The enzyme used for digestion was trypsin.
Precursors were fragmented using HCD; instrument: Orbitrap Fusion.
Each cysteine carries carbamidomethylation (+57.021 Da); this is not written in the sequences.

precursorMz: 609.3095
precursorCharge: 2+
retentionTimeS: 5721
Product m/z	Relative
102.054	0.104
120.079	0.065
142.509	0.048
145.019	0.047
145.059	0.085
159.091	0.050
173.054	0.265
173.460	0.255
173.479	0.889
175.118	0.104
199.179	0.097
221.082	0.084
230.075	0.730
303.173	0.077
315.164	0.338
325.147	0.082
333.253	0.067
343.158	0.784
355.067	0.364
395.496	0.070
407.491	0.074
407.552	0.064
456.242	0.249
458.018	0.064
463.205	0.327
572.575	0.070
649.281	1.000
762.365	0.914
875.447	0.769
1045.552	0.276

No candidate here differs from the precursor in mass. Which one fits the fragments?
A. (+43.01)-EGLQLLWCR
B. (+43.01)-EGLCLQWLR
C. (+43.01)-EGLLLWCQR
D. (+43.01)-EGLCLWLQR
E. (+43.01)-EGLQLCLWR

C

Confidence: strong, 90%
Ion assignments:
imm(E): 102.054
a1: 145.059
imm(W): 159.091
b1: 173.054
y1: 175.118
b2: 230.075
y2: 303.173
a3: 315.164
y4++: 325.147
b3: 343.158
b4: 456.242
y3: 463.205
y4: 649.281
y5: 762.365
y6: 875.447
y8: 1045.552